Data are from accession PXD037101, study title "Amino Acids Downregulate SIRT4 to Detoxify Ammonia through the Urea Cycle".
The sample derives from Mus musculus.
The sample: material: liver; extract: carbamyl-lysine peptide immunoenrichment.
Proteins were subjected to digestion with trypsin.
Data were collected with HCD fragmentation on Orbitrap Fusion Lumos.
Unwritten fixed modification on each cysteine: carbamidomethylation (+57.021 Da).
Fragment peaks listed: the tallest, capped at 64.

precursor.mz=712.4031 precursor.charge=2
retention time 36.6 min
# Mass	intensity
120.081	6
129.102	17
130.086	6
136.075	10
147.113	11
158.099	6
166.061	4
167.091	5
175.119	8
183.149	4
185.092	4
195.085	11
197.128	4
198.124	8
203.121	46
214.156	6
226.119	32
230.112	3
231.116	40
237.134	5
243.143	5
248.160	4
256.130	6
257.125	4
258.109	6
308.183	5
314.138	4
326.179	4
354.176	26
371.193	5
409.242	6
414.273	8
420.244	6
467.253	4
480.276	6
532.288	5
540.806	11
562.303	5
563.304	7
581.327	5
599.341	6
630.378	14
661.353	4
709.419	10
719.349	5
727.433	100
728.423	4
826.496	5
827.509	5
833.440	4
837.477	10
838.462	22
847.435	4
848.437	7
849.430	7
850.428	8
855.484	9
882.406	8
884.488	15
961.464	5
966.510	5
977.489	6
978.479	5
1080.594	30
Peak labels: y1 +K = 147.113; y2 +T = 248.160; y4 +TA = 420.244; y6 +PL = 630.378; y7 +P = 727.433; y8 +Q = 855.484; y10 +PQ = 1080.594; y10(2+) = 540.806; b2 +MV = 231.116; y1-18 = 129.102; y1-17 = 130.086; y7-18 = 709.419; y8-18 = 837.477; y8-17 = 838.462; y9-17 = 966.510; y10-17(2+) = 532.288; a2 = 203.121; int. PQ-28 = 198.124; int. PQ = 226.119; int. QQ = 257.125; int. PQQ = 354.176; int. PPLT = 409.242; int. PPLTAT = 581.327
Top candidate: MVIPQQPPLTATK (99%)
Modified residues: none
Formula: C64H110N16O18S
Precursor mass error: +0.8 ppm
Explained intensity: 64%
Bond coverage: 8 of 12
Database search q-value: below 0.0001
Observed mass: 1422.792 Da
Residues whose order the peaks leave open: M1-V2, P4-Q5, P8-L9, T10-A11